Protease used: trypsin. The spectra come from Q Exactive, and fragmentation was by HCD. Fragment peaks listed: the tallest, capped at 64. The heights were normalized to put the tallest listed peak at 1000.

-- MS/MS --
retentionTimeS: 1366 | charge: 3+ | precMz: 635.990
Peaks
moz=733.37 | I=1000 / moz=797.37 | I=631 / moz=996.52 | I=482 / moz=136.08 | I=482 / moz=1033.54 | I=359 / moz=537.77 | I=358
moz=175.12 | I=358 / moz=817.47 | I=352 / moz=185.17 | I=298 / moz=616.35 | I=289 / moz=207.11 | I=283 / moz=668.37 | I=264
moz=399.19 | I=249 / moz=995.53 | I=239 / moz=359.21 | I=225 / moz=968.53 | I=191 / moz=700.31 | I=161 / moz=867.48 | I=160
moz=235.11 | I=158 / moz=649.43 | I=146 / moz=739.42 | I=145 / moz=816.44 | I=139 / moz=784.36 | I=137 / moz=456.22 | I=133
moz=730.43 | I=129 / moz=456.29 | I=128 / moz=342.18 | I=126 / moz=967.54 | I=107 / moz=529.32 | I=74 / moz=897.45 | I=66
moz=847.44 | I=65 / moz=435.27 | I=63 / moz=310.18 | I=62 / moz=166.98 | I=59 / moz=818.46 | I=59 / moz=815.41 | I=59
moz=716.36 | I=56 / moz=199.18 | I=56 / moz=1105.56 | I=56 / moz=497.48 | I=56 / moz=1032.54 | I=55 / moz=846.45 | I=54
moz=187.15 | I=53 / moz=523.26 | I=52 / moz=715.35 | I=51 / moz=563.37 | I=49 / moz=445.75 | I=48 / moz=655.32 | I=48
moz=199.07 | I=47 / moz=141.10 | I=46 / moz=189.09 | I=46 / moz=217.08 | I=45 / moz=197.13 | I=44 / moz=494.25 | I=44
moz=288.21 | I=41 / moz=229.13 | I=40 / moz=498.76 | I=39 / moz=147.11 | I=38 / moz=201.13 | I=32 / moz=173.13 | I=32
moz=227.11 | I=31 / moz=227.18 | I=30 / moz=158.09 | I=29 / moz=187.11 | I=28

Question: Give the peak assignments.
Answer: {"immonium Y": 136.08, "y(1)-NH3": 158.09, "y(1)": 175.12, "a(2)": 185.17, "y(6)++": 399.19, "internal SRPN(deam)": 456.22, "b(4)": 456.29, "b(9)++": 498.76, "b(6)": 668.37, "y(5)": 700.31, "y(6)-CH4SO": 733.37, "b(7)": 739.42, "y(6)": 797.37, "y(7)-CH4SO": 846.45, "b(8)": 867.48, "a(9)": 968.53, "b(9)": 996.52}

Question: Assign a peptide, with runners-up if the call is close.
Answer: VLSRPN(deam)AQELPSM(ox)YQR
Confidence: fairly high
Alternative assignments: n/a

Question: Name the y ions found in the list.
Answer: y1, y5 and y6.

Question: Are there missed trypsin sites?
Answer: No.